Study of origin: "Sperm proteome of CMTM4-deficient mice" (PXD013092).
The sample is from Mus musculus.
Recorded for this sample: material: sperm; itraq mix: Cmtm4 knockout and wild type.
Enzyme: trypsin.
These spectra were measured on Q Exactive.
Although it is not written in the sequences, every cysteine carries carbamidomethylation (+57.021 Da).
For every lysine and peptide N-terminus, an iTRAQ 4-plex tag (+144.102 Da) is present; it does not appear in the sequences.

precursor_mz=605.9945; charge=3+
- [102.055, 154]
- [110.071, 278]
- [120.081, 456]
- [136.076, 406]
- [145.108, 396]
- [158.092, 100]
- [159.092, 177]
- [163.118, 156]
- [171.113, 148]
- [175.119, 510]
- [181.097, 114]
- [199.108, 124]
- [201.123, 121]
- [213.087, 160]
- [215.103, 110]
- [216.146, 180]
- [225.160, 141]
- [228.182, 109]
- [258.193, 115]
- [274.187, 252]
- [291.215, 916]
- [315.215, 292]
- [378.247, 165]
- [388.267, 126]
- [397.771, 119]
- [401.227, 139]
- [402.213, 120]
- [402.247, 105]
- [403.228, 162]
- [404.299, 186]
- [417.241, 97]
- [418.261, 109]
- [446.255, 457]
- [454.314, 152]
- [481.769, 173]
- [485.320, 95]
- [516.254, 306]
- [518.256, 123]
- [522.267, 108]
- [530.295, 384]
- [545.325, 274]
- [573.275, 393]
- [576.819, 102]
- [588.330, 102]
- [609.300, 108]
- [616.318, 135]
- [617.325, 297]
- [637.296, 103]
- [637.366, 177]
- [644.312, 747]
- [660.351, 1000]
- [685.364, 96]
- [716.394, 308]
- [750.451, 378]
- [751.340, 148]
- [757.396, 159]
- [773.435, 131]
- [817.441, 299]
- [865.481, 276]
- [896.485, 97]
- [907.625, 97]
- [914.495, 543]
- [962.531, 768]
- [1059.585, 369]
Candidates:
* AVMVDLEPTVVDEVR (0.99)
Mods: only the fixed ones | Molecular formula: C76[13C]3H134N19[15N]O26S | Calculated monoisotopic mass: 1814.9570 Da | Intensity explained: 37% | Cleavages seen: 14 of 14 | Precursor neutral mass: 1814.962 Da
Fragment assignments: b5 (660.351) | y8 (914.495) | y1 (175.119) | b3 (446.255) | intact tag (145.108) | y6 (716.394) | y7 (817.441) | y5 (617.325) | b2 (315.215) | b4 (545.325) | y2 (274.187) | b1 (216.146) | y3 (403.228) | imm(E) (102.055) | b6 (773.435) | y4 (518.256) | a3 (418.261) | y9++ (522.267) | y1-NH3 (158.092) | y8-H2O (896.485)